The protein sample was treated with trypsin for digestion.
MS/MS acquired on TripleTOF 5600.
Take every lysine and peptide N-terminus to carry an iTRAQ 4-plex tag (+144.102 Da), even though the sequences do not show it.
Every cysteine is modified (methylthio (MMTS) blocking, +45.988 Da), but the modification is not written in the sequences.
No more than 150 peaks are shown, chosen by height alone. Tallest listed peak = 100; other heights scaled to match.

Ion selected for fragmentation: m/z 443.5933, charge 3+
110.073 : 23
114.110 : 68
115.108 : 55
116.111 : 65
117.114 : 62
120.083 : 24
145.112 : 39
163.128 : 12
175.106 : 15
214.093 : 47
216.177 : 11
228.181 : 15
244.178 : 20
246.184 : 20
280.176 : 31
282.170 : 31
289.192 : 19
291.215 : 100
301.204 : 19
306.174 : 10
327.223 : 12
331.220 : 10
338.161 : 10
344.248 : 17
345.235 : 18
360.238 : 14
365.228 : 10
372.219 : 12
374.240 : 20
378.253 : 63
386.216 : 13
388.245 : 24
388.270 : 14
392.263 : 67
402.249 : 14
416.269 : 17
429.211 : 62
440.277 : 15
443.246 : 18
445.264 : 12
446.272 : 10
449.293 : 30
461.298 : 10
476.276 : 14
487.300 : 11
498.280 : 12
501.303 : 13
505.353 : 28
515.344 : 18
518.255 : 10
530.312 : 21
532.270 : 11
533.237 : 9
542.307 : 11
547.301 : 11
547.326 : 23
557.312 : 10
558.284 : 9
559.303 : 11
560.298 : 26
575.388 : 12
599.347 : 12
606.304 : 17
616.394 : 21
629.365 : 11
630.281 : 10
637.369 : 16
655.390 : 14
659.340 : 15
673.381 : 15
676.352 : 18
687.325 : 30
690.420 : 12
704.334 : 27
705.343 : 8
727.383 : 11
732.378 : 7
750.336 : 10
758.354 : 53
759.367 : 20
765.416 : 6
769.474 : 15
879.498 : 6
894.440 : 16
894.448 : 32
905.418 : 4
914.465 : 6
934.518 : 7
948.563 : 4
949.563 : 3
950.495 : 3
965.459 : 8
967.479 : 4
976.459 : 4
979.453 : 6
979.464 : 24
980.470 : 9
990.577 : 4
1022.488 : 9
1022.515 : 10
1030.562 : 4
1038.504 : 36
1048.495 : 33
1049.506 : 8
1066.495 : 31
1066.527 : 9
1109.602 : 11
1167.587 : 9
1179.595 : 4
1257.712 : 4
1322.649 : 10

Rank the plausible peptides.
HM[Oxidation]PLGQLTK [0.99]

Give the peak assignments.
| m/z | ion |
|---|---|
| 291.215 | y1 |
| 114.110 | reporter ion |
| 392.263 | y2 |
| 116.111 | reporter ion |
| 117.114 | reporter ion |
| 429.211 | b2 |
| 115.108 | reporter ion |
| 282.170 | b1 |
| 505.353 | y3 |
| 110.073 | imm(H) |
| 690.420 | y5 |
| 1030.562 | y8-NH3 |

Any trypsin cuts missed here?
Missed sites: 0.

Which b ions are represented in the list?
b1 and b2.

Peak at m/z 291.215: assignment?
That's y1 at m/z 291.215, in other words the last residue (K), charge 1+.